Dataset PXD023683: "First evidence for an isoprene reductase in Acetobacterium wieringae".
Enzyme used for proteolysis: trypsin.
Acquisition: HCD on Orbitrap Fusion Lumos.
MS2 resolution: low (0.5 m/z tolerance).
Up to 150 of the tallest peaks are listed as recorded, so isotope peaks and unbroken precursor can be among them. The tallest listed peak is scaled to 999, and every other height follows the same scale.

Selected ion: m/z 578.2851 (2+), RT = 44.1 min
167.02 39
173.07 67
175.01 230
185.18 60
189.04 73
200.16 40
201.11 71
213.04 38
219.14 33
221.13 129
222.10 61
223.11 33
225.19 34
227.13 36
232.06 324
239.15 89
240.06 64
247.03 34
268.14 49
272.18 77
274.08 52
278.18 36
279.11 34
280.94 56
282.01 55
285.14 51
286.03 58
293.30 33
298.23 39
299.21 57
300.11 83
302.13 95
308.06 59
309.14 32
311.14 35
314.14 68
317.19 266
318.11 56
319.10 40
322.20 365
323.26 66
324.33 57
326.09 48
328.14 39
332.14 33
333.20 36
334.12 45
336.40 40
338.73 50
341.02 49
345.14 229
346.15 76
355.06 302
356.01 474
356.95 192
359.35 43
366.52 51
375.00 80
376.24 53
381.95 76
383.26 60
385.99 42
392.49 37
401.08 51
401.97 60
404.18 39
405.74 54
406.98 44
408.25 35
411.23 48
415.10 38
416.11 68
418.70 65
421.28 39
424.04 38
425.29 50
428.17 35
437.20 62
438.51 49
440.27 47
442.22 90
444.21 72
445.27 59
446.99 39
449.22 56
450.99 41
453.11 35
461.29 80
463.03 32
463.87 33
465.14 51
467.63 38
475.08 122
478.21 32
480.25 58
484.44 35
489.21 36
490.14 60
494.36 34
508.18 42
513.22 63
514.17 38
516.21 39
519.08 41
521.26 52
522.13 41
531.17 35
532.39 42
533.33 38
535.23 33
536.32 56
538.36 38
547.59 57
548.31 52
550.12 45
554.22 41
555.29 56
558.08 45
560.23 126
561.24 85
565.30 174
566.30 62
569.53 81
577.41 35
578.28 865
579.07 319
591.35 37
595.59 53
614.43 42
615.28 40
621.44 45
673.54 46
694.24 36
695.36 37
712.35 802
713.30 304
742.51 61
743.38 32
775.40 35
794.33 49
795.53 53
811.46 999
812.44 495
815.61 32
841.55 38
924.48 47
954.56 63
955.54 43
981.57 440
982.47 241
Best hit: [Carbamyl]-MGIVFQDFR
Chance of being right: 85%
Formula: C52H78N14O14S | Precursor mass error: +1.2 ppm | Bond coverage: 7 of 8 | Neutral mass: 1154.556 Da | Order taken from the database: F8-R9
Peaks accounted for: b1 = 175.01, b2 = 232.06, a3 = 317.19, y2 = 322.20, b3 = 345.14, y3 = 437.20, b4 = 444.21, y4 = 565.30, y4+i = 566.30, precursor-H2O(2+) = 569.53, b5 = 591.35, y5 = 712.35, y5+i = 713.30, y6 = 811.46, y6+i = 812.44, y7 = 924.48, y8 = 981.57, y8+i = 982.47